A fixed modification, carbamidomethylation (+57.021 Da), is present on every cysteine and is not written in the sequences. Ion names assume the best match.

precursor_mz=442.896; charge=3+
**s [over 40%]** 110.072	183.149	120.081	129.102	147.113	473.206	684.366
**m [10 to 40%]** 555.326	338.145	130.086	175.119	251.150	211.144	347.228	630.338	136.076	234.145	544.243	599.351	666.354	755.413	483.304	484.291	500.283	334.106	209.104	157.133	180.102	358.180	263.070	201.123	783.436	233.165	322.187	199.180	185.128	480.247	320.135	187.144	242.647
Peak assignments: 147.113 [y1]; 234.145 [y2]; 347.228 [y3]; 484.291 [y4]; 242.647 [y4^2+]; 555.326 [y5]; 684.366 [y6]; 783.436 [y7]; 211.144 [b2]; 358.180 [b3]; 473.206 [b4]; 544.243 [b5]; 129.102 [y1-H2O]; 130.086 [y1-NH3]; 666.354 [y6-H2O]; 480.247 [b5-CH4SO]; 183.149 [a2]; 201.123 [internal LS]; 209.104 [internal AH]; 251.150 [internal HL]; 263.070 [internal M(ox)D]; 320.135 [internal EAH-H2O]; 322.187 [internal AHL]; 334.106 [internal M(ox)DA]; 338.145 [internal EAH]; 110.072 [H immonium]
Match: PLM(ox)DAVEAHLSK
Confidence in the match: 99%
Modifications: oxidation on M3 | Theoretical neutral mass: 1325.6649 Da | Explained intensity: 70% | Observed mass: 1325.666 Da

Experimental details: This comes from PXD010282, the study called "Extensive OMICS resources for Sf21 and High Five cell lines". The study covers Spodoptera frugiperda and Trichoplusia ni. Conditions of this sample: strain: Sf21; material: cells; extract: tryptic peptides, high pH reversed-phase prefractionated; method: MaxQuant Andromeda peak list, HCD FTMS. The protease here was trypsin. The software merged each recognised isotope cluster into one peak at charge 1.